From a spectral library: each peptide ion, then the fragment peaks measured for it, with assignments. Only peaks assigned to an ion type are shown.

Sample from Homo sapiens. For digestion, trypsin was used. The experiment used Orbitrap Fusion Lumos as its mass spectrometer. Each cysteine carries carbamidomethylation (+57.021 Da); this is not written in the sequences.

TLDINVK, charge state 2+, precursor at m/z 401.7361
129.102 11 y1-H2O
130.086 7 y1-NH3
147.113 17 y1
187.144 100 a2
197.128 4 b2-H2O
215.139 6 b2
246.181 10 y2
343.161 29 internal DIN
360.224 11 y3
442.228 4 internal DINV
588.334 44 y5
701.414 8 y6
Chance of being right: 99%